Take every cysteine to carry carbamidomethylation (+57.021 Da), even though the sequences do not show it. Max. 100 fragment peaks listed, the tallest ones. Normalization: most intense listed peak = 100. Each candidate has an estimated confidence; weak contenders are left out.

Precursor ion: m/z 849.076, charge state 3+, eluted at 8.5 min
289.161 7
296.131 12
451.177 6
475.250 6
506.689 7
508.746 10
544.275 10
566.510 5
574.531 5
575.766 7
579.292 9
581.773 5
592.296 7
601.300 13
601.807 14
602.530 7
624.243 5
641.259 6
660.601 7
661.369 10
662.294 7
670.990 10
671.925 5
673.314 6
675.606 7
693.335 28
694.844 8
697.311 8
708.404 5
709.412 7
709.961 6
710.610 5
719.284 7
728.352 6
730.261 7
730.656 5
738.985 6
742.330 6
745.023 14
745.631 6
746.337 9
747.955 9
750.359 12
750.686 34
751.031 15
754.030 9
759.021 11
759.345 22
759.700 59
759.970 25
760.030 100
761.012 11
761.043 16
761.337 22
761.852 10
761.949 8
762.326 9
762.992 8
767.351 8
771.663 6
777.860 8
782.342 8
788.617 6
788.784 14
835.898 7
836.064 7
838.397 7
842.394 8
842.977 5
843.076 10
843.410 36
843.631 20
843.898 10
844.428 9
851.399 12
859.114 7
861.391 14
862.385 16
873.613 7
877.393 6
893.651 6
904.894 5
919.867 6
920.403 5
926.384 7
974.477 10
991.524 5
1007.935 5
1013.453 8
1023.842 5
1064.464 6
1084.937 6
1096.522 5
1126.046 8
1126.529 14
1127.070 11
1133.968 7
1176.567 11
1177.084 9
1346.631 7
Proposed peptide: GHTLIWHNQNPSWLTNGNWNR (0.90)
Mods: none
Formula: C114H161N37O31
Monoisotopic mass: 2544.2159 Da
Intensity explained: 17%
Cleavages seen: 8 of 20
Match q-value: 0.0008
Source protein: Endo-1,4-beta-xylanase Z (xynZ, P10478)
Taxon: Acetivibrio thermocellus
Precursor neutral mass: 2544.206 Da
Ion assignments: y2 (289.161); b3 (296.131); y3 (475.250); b9++ (544.275); b10-H2O++ (592.296); b10++ (601.300); b10++ isotope (601.807); b12++ (693.335); b13-NH3++ (777.860); y14-NH3++ (842.394); precursor-H2O+++ (843.076); precursor-NH3+++ (843.410); y7 (861.391); y8 (974.477)

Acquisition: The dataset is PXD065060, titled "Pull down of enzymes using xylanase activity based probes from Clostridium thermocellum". Sample source (organism): Acetivibrio thermocellus DSM 2360. For digestion, trypsin was used. Source instrument: timsTOF HT.